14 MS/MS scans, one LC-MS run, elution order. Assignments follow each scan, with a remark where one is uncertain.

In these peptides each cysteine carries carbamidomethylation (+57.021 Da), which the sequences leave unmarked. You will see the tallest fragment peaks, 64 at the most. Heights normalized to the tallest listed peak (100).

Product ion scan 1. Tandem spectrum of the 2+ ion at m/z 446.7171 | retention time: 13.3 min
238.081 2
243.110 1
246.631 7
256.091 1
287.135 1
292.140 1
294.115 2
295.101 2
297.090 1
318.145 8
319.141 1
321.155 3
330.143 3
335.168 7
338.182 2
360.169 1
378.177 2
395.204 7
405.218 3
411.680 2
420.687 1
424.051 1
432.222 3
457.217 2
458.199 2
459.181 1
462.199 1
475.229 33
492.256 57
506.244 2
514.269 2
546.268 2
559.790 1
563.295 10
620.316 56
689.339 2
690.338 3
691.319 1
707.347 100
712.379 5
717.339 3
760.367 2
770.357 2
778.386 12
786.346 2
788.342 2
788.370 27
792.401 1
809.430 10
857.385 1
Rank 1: NASGAPGYR
Probability: 0.99
Other contenders: none in contention
Calculated monoisotopic mass: 891.4199 Da
Precursor error: -0.3 ppm
Backbone bonds with an ion: 7 of 8
Protein: Membrane alanine aminopeptidase (CCNA_01202, A0A0H3C5Y0)
Position in protein: 57-65
Precursor neutral mass: 891.420 Da
Peak identities: 338.182 is y2, 395.204 is y3, 492.256 is y4, 246.631 is y4^2+, 563.295 is y5, 620.316 is y6, 707.347 is y7, 778.386 is y8, 330.143 is b4, 321.155 is y2-NH3, 378.177 is y3-NH3, 475.229 is y4-NH3, 546.268 is y5-NH3, 689.339 is y7-H2O, 760.367 is y8-H2O, 256.091 is b3-NH3, 287.135 is internal ASGA, 318.145 is internal PGY

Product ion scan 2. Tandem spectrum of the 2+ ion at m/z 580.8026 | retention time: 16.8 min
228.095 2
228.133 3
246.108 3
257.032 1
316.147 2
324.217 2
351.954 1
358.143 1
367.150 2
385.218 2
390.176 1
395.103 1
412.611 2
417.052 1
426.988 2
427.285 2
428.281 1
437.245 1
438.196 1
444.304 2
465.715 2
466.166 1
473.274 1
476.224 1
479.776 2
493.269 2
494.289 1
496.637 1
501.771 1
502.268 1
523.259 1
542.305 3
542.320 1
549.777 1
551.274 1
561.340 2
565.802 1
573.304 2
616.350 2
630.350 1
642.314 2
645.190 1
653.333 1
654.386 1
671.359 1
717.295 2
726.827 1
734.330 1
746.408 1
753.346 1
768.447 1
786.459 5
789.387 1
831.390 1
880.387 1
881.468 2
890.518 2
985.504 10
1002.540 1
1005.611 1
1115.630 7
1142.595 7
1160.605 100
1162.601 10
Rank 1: SASEVQDLRR
Probability: 0.90
Other contenders: none in contention
Calculated monoisotopic mass: 1159.5945 Da
Precursor error: -3.4 ppm
Backbone bonds with an ion: 4 of 9
Protein: Helix-turn-helix transcriptional regulator (CCNA_01058, A0A0H3C777)
Position in protein: 9-18
Precursor neutral mass: 1159.591 Da
Peak identities: 444.304 is y3, 786.459 is y6, 1002.540 is y8, 501.771 is y8^2+, 246.108 is b3, 542.305 is y4-NH3, 768.447 is y6-H2O, 385.218 is y6-NH3^2+, 985.504 is y8-NH3, 228.095 is b3-H2O, 1160.605 is precursor, 502.268 is y8^2+ iso1

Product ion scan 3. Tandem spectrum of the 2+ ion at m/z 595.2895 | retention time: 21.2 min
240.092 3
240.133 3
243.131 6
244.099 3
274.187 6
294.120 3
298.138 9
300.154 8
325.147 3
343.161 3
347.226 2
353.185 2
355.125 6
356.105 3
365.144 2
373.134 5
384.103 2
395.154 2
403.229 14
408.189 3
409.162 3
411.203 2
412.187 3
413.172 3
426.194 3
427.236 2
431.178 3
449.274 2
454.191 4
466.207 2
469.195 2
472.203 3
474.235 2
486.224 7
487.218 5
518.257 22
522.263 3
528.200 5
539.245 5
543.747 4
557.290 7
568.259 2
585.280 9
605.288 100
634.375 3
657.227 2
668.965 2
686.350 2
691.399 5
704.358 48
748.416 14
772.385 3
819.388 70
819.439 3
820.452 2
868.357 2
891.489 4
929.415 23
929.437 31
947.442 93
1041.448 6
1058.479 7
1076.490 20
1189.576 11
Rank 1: LEQDVSDEVR
Probability: 0.99
Other contenders: none in contention
Calculated monoisotopic mass: 1188.5622 Da
Precursor error: +1.8 ppm
Backbone bonds with an ion: 8 of 9
Protein: DNA-directed RNA polymerase subunit beta (rpoB, B8GZW7)
Position in protein: 417-426
Precursor neutral mass: 1188.564 Da
Peak identities: 274.187 is y2, 403.229 is y3, 518.257 is y4, 605.288 is y5, 704.358 is y6, 819.388 is y7, 947.442 is y8, 1076.490 is y9, 243.131 is b2, 486.224 is b4, 585.280 is b5, 686.350 is y6-H2O, 929.437 is y8-H2O, 1058.479 is y9-H2O, 353.185 is b3-H2O, 469.195 is b4-NH3, 568.259 is b5-NH3, 557.290 is a5, 1189.576 is precursor, 343.161 is internal QDV, 355.125 is internal EQD-H2O, 373.134 is internal EQD, 431.178 is internal VSDE, 472.203 is internal EQDV
Further peaks fit a co-eluting peptide: AVEAAGGSVTVTK, 2+, precursor 595.32. Ions: 300.154 is b3, 347.226 is y3, 634.375 is y6, 691.399 is y7, 748.416 is y8

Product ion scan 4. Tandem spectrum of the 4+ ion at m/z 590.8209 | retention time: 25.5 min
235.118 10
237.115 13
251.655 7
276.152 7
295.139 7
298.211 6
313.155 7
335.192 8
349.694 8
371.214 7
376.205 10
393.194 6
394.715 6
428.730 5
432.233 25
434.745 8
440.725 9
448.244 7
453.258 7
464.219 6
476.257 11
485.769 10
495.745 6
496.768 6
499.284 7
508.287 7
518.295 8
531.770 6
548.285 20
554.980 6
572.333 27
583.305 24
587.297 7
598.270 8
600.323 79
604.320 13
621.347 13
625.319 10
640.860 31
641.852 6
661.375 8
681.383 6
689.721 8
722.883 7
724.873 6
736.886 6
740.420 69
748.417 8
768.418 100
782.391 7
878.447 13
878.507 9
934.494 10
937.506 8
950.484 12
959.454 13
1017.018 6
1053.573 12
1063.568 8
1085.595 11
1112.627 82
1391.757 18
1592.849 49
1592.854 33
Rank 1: FQRPAPAPSQPAPHPEHLAIAK
Probability: 0.90
Other contenders: none in contention
Calculated monoisotopic mass: 2359.2549 Da
Precursor error: -0.2 ppm
Backbone bonds with an ion: 8 of 21
Protein: Bactofilin A BacA (bacA, A0A0H3C8L7)
Position in protein: 137-158
Precursor neutral mass: 2359.254 Da
Peak identities: 878.507 is y8, 508.287 is y9^2+, 1112.627 is y10, 640.860 is y12^2+, 748.417 is y14^2+, 1592.854 is y15, 432.233 is b3, 600.323 is b5, 768.418 is b7, 499.284 is y9-H2O^2+, 1391.757 is y13-NH3, 583.305 is b5-NH3, 376.205 is b7-NH3^2+, 934.494 is b9-H2O, 531.770 is b10-H2O^2+, 1063.568 is b20-NH3^2+, 572.333 is a5, 740.420 is a7, 235.118 is internal PH, 298.211 is internal LAI, 453.258 is internal QRPA, 548.285 is internal PEHLA, 598.270 is internal PHPEH

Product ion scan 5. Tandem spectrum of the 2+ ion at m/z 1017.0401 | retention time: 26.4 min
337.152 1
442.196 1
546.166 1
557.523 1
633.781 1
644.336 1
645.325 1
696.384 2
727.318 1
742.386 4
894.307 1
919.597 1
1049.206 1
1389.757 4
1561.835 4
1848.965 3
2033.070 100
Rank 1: AISKDEPPPQIAPESAQVR
Probability: 0.60
Other contenders: none in contention
Precursor neutral mass: 2032.066 Da
Peak identities: 1389.757 is y13, 1848.965 is y17, 644.336 is b6, 2033.070 is precursor

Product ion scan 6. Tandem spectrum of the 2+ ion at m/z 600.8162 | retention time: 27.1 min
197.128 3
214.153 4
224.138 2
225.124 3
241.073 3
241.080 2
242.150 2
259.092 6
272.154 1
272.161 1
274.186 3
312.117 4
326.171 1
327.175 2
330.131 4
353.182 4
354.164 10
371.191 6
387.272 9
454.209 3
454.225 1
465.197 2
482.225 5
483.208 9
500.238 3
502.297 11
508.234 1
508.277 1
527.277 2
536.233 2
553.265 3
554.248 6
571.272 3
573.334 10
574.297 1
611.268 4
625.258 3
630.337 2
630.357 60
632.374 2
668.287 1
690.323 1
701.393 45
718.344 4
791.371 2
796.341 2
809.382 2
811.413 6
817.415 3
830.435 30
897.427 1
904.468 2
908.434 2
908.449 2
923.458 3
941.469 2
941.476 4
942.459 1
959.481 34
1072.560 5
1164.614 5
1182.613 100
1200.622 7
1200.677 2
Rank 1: QLEEAGADIVR
Probability: 0.99
Other contenders: none in contention
Calculated monoisotopic mass: 1199.6146 Da
Precursor error: +2.7 ppm
Backbone bonds with an ion: 9 of 10
Protein: 4-hydroxy-3-methylbut-2-en-1-yl diphosphate synthase (flavodoxin) (ispG, Q9A9W0)
Position in protein: 57-67
Precursor neutral mass: 1199.618 Da
Peak identities: 274.186 is y2, 387.272 is y3, 502.297 is y4, 573.334 is y5, 630.357 is y6, 701.393 is y7, 830.435 is y8, 959.481 is y9, 1072.560 is y10, 242.150 is b2, 371.191 is b3, 500.238 is b4, 571.272 is b5, 941.469 is y9-H2O, 942.459 is y9-NH3, 224.138 is b2-H2O, 225.124 is b2-NH3, 353.182 is b3-H2O, 354.164 is b3-NH3, 482.225 is b4-H2O, 483.208 is b4-NH3, 553.265 is b5-H2O, 554.248 is b5-NH3, 611.268 is b6-NH3, 796.341 is b8-H2O, 214.153 is a2, 1200.622 is precursor, 241.080 is internal EE-H2O, 259.092 is internal EE, 312.117 is internal EEA-H2O, 330.131 is internal EEA
Further peaks fit a co-eluting peptide: TGLIVGSGGPSTR, 2+, precursor 601.33. Ions: 272.161 is b3, 574.297 is y6, 718.344 is y8, 817.415 is y9

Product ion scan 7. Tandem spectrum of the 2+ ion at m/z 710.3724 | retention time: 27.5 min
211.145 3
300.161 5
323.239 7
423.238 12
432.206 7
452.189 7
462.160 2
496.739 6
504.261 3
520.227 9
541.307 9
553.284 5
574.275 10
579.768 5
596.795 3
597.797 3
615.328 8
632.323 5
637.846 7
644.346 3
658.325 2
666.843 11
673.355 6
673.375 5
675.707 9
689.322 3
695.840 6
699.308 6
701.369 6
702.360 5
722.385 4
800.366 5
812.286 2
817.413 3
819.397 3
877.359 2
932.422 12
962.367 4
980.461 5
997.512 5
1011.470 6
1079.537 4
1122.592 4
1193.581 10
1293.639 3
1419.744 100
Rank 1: KVLFDQHEFTR
Probability: 0.90
Other contenders: none in contention
Calculated monoisotopic mass: 1418.7306 Da
Precursor error: -0.3 ppm
Backbone bonds with an ion: 3 of 10
Protein: Cyclohexanone monooxygenase (CCNA_01410, A0A0H3C9A6)
Position in protein: 254-264
Precursor neutral mass: 1418.730 Da
Peak identities: 423.238 is y3, 932.422 is y7, 596.795 is y9^2+, 997.512 is b8, 800.366 is y6-NH3, 211.145 is b2-NH3, 323.239 is b3-H2O, 701.369 is precursor-H2O^2+, 1419.744 is precursor

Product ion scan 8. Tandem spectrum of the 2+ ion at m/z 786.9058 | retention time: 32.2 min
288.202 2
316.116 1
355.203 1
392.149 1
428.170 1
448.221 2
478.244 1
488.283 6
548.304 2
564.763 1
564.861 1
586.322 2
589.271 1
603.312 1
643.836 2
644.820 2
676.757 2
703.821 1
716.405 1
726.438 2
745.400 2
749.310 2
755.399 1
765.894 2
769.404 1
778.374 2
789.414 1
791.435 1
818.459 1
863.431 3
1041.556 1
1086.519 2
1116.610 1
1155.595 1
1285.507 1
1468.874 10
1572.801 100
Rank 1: SGAADEAVRLDAELR
Probability: 0.90
Other contenders: none in contention
Calculated monoisotopic mass: 1571.7903 Da
Precursor error: +4.3 ppm
Backbone bonds with an ion: 6 of 14
Protein: Serine--tRNA ligase (serS, B8GX53)
Position in protein: 24-38
Precursor neutral mass: 1571.797 Da
Peak identities: 288.202 is y2, 488.283 is y4, 603.312 is y5, 716.405 is y6, 586.322 is y10^2+, 643.836 is y11^2+, 778.374 is precursor-NH3^2+, 1572.801 is precursor

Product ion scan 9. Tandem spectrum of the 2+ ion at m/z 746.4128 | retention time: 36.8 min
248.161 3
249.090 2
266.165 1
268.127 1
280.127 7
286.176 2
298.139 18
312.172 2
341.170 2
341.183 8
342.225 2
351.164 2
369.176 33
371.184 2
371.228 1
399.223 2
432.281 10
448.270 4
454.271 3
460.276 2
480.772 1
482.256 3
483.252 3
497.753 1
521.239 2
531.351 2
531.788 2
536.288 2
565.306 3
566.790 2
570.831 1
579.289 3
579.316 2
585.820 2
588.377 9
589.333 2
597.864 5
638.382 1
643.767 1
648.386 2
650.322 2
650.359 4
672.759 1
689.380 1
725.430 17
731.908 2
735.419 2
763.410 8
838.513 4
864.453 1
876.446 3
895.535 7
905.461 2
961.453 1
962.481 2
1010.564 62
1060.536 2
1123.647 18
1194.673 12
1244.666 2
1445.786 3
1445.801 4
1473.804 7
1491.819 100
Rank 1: EPAFMRATRATLK
Probability: 0.90
Other contenders: none in contention
Calculated monoisotopic mass: 1490.8028 Da
Precursor error: +5.5 ppm
Backbone bonds with an ion: 3 of 12
Protein: Pyridine nucleotide-disulfide oxidoreductase (CCNA_01598, A0A0H3C8H6)
Position in protein: 66-78
Precursor neutral mass: 1490.811 Da
Peak identities: 432.281 is y4, 588.377 is y5, 1194.673 is y10, 298.139 is b3, 1060.536 is b9, 589.333 is y10-NH3^2+, 280.127 is b3-H2O

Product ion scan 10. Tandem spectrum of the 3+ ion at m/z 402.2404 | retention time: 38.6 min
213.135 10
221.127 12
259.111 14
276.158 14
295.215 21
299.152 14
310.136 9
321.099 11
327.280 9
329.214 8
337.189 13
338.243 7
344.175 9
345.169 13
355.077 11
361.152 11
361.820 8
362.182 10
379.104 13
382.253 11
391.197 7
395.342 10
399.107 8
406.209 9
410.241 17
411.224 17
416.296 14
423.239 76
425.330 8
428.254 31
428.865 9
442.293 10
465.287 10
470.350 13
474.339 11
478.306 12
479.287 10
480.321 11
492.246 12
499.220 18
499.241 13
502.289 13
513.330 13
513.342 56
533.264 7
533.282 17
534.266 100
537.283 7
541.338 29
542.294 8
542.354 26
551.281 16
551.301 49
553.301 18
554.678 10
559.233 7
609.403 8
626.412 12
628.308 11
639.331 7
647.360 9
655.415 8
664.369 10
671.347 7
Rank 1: KLADLLQFTR
Probability: 0.90
Other contenders: none in contention
Calculated monoisotopic mass: 1203.6976 Da
Precursor error: +1.5 ppm
Backbone bonds with an ion: 5 of 9
Protein: Histidine phosphotransferase ChpT (chpT, A0A0H3CDR5)
Position in protein: 71-80
Precursor neutral mass: 1203.699 Da
Peak identities: 423.239 is y3, 551.301 is y4, 276.158 is y4^2+, 428.254 is b4, 541.338 is b5, 465.287 is b8^2+, 406.209 is y3-NH3, 533.282 is y4-H2O, 534.266 is y4-NH3, 647.360 is y5-NH3, 295.215 is b3-H2O, 410.241 is b4-H2O, 411.224 is b4-NH3, 513.342 is a5

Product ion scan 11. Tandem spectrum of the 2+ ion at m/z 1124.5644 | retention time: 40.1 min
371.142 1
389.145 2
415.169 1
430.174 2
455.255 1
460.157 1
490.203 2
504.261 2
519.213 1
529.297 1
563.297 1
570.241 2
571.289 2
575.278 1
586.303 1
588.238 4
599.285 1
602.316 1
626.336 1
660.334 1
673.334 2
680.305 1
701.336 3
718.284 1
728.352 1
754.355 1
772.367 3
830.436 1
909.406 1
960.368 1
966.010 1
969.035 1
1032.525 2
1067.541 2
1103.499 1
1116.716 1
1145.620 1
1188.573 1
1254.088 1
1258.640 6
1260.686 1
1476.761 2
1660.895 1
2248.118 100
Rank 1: DAMAQAIAFAPTAYAAHASTLR
Probability: 0.90
Other contenders: none in contention
Calculated monoisotopic mass: 2247.1106 Da
Precursor error: +1.6 ppm
Backbone bonds with an ion: 7 of 21
Protein: Cyclase homology domain protein (CCNA_01481, A0A0H3C870)
Position in protein: 173-194
Precursor neutral mass: 2247.114 Da
Peak identities: 1258.640 is y12, 1476.761 is y14, 1660.895 is y16, 966.010 is y19^2+, 389.145 is b4, 588.238 is b6, 701.336 is b7, 772.367 is b8, 1188.573 is b12, 371.142 is b4-H2O, 570.241 is b6-H2O, 754.355 is b8-H2O, 673.334 is a7, 2248.118 is precursor

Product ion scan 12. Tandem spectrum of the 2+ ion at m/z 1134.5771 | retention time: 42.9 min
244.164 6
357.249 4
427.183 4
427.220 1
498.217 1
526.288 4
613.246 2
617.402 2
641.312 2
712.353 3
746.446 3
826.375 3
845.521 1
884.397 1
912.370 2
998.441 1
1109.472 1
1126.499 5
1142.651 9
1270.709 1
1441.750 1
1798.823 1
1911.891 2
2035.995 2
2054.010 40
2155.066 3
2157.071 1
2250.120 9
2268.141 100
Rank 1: ITPDVDADGNQPEAVEFLIPK
Probability: 0.99
Other contenders: none in contention
Calculated monoisotopic mass: 2267.1321 Da
Precursor error: +3.3 ppm
Backbone bonds with an ion: 16 of 20
Protein: DNA-directed RNA polymerase subunit beta' (rpoC, Q9AAU1)
Position in protein: 1168-1188
Precursor neutral mass: 2267.140 Da
Peak identities: 244.164 is y2, 357.249 is y3, 617.402 is y5, 746.446 is y6, 845.521 is y7, 1142.651 is y10, 1270.709 is y11, 1441.750 is y13, 2054.010 is y19, 2155.066 is y20, 427.220 is b4, 526.288 is b5, 641.312 is b6, 712.353 is b7, 884.397 is b9, 998.441 is b10, 1126.499 is b11, 1798.823 is b17, 1911.891 is b18, 2035.995 is y19-H2O, 1109.472 is b11-NH3, 2268.141 is precursor, 427.183 is internal PDVD, 498.217 is internal PDVDA, 613.246 is internal PDVDAD

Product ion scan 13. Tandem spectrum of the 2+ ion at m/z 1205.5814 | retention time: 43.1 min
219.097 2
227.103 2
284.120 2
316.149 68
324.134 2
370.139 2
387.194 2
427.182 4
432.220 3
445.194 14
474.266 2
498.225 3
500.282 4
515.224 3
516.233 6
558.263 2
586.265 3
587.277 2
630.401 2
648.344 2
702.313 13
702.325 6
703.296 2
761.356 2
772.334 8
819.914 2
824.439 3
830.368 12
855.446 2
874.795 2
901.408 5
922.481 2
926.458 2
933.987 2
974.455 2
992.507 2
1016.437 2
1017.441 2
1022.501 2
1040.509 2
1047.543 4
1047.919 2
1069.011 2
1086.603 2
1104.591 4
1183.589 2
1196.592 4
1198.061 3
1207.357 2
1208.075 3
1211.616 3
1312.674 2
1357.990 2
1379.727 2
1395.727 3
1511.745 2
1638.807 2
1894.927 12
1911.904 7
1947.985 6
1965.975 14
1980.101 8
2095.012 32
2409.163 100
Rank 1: SVEALPLHEAYLADAGAWAEPEA
Probability: 0.99
Other contenders: none in contention
Calculated monoisotopic mass: 2409.1489 Da
Precursor error: -0.3 ppm
Backbone bonds with an ion: 11 of 22
Protein: Pyridine nucleotide-disulfide oxidoreductase (CCNA_01598, A0A0H3C8H6)
Position in protein: 481-503
Precursor neutral mass: 2409.148 Da
Peak identities: 219.097 is y2, 445.194 is y4, 516.233 is y5, 702.313 is y6, 830.368 is y8, 901.408 is y9, 1016.437 is y10, 316.149 is b3, 387.194 is b4, 1047.543 is b10, 1894.927 is b18, 1965.975 is b19, 2095.012 is b20, 427.182 is y4-H2O, 498.225 is y5-H2O, 1947.985 is b19-H2O, 1196.592 is precursor-H2O^2+, 227.103 is internal EP, 1017.441 is y10 iso1

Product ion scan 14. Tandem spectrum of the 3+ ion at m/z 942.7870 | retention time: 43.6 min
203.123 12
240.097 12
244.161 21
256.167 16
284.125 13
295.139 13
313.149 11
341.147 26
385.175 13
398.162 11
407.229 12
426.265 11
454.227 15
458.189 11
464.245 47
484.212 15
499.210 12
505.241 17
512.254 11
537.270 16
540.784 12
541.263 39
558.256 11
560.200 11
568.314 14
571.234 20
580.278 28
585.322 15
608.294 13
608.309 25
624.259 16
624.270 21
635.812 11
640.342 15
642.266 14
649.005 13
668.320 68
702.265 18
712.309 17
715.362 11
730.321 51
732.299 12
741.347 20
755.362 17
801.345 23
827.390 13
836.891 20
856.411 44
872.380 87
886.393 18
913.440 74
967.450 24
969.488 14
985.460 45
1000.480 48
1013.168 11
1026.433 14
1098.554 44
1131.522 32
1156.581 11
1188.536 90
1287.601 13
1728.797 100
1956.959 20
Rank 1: VMSPEDAAALIGPGETVGMSGFTGSGYPK
Probability: 0.98
Other contenders: none in contention
Calculated monoisotopic mass: 2825.3252 Da
Precursor error: +4.9 ppm
Backbone bonds with an ion: 15 of 28
Protein: Succinyl-CoA:coenzyme A transferase (CCNA_03840, A0A0H3CG62)
Position in protein: 25-53
Precursor neutral mass: 2825.339 Da
Peak identities: 244.161 is y2, 407.229 is y3, 464.245 is y4, 608.309 is y6, 856.411 is y8, 913.440 is y9, 1000.480 is y10, 1131.522 is y11, 1188.536 is y12, 1287.601 is y13, 1728.797 is y18, 730.321 is b7, 801.345 is b8, 872.380 is b9, 985.460 is b10, 1098.554 is b11, 827.390 is y17-H2O^2+, 969.488 is y20-NH3^2+, 712.309 is b7-H2O, 967.450 is b10-H2O, 203.123 is a2, 256.167 is internal AAL, 284.125 is internal PGE, 341.147 is internal GPGE, 385.175 is internal PGET, 541.263 is internal PGETVG

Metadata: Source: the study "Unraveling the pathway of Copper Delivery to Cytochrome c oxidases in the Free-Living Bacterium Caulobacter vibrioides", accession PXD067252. Sampled organism(s): Caulobacter vibrioides NA1000. Experimental condition: strain: NA1000; material: whole cells. Enzyme used for proteolysis: trypsin. The instrument in this experiment was timsTOF Pro.